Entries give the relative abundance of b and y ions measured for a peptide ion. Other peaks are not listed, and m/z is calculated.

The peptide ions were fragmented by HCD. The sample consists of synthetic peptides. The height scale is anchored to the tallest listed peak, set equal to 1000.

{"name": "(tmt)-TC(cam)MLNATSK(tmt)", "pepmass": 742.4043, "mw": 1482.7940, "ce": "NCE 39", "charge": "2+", "productMz": [331.218, 376.276, 463.308, 491.249, 564.355, 622.289, 635.393, 735.373, 749.435, 849.416, 862.520, 920.453, 993.560, 1021.501, 1108.533, 1153.591], "intensity": [710, 730, 660, 940, 700, 1000, 580, 630, 750, 660, 410, 450, 240, 270, 100, 290], "annotation": ["b1", "y1", "y2", "b2", "y3", "b3", "y4", "b4", "y5", "b5", "y6", "b6", "y7", "b7", "b8", "y8"]}

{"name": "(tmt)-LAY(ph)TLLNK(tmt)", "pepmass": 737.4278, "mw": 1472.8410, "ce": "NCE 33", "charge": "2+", "productMz": [343.254, 376.276, 414.291, 490.319, 603.403, 657.321, 716.487, 758.369, 817.534, 871.453, 984.537, 1060.564, 1098.580, 1131.601], "intensity": [1000, 570, 430, 710, 350, 260, 250, 180, 290, 310, 390, 200, 190, 660], "annotation": ["b1", "y1", "b2", "y2", "y3", "b3", "y4", "b4", "y5", "b5", "b6", "y6", "b7", "y7"]}

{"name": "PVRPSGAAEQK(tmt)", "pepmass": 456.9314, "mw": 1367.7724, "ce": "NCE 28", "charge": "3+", "productMz": [197.128, 252.671, 317.192, 333.190, 353.230, 368.709, 376.276, 433.230, 497.259, 504.334, 508.782, 586.833, 594.336, 633.377, 636.367, 665.373, 704.414, 736.410, 865.453], "intensity": [30, 150, 50, 350, 120, 500, 960, 490, 120, 1000, 40, 140, 120, 300, 130, 550, 40, 630, 230], "annotation": ["b2", "y2^2", "y3^2", "b7^2", "b3", "b8^2", "y1", "b9^2", "b10^2", "y2", "y8^2", "y9^2", "b6", "y3", "y10^2", "b7", "y4", "b8", "b9"]}

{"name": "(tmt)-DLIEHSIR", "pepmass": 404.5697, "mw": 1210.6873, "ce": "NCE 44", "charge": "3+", "productMz": [175.119, 256.651, 288.203, 345.197, 375.235, 458.281, 512.294, 571.365, 641.337, 700.408], "intensity": [270, 40, 50, 1000, 210, 370, 70, 60, 20, 20], "annotation": ["y1", "y4^2", "y2", "b1", "y3", "b2", "y4", "b3", "y5", "b4"]}

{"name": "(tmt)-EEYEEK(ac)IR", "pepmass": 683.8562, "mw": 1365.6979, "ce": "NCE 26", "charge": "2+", "productMz": [175.119, 288.203, 359.213, 458.309, 488.255, 540.258, 587.351, 651.319, 716.394, 780.361, 879.457, 909.404, 1008.500, 1079.509, 1192.594], "intensity": [1000, 90, 550, 740, 540, 380, 730, 140, 140, 580, 440, 430, 340, 490, 420], "annotation": ["y1", "y2", "b1", "y3", "b2", "b6^2", "y4", "b3", "y5", "b4", "y6", "b5", "y7", "b6", "b7"]}

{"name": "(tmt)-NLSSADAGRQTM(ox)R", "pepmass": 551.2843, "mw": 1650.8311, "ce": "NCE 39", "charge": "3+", "productMz": [175.119, 344.213, 418.214, 457.297, 544.329, 615.325, 631.361, 665.849, 702.398, 707.362, 817.425], "intensity": [400, 400, 867, 267, 267, 67, 267, 133, 133, 133, 1000], "annotation": ["y1", "b1", "y7^2", "b2", "b3", "b10^2", "b4", "b11^2", "b5", "y5", "b6"]}

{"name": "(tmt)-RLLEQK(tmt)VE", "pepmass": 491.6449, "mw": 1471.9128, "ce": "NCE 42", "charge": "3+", "productMz": [148.060, 193.639, 247.129, 250.181, 306.723, 371.245, 386.271, 435.274, 544.332, 604.387, 612.439, 613.903, 732.445, 741.482, 861.488, 869.541, 974.572, 1087.656], "intensity": [802, 923, 527, 242, 209, 1000, 747, 769, 66, 868, 220, 319, 483, 637, 264, 758, 99, 77], "annotation": ["y1", "b1^2", "y2", "b2^2", "b3^2", "b4^2", "b1", "b5^2", "y7^2", "y3", "b3", "b6^2", "y4", "b4", "y5", "b5", "y6", "y7"]}

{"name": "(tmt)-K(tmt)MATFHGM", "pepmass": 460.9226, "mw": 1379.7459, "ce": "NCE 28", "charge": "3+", "productMz": [150.058, 207.080, 294.218, 344.139, 395.257, 445.780, 519.315, 587.844, 616.355, 1037.622], "intensity": [30, 100, 20, 50, 30, 240, 1000, 160, 10, 10], "annotation": ["y1", "y2", "b1^2", "y3", "b3^2", "b4^2", "b5^2", "b6^2", "b7^2", "b5"]}

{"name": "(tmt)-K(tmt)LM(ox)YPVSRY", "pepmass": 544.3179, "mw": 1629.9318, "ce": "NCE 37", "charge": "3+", "productMz": [182.081, 294.218, 311.171, 338.182, 350.760, 424.277, 425.214, 505.809, 524.283, 554.335, 587.428, 603.870, 621.336, 647.386, 700.512, 784.399, 931.434], "intensity": [130, 420, 70, 90, 400, 390, 100, 420, 130, 50, 80, 190, 1000, 80, 50, 370, 30], "annotation": ["y1", "b1^2", "y5^2", "y2", "b2^2", "b3^2", "y3", "b4^2", "y4", "b5^2", "b1", "b6^2", "y5", "b7^2", "b2", "y6", "y7"]}

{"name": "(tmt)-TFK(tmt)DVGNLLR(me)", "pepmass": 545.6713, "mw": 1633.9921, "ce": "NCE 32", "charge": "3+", "productMz": [189.135, 302.219, 331.218, 415.303, 418.276, 475.789, 478.286, 525.323, 553.834, 579.364, 586.367, 610.856, 652.898, 667.398, 685.436, 723.940, 800.462], "intensity": [800, 30, 80, 20, 80, 1000, 40, 200, 130, 70, 110, 630, 160, 710, 390, 500, 50], "annotation": ["y1", "y2", "b1", "y3", "b3^2", "b4^2", "b2", "b5^2", "b6^2", "y8^2", "y5", "b7^2", "y9^2", "b8^2", "y6", "b9^2", "y7"]}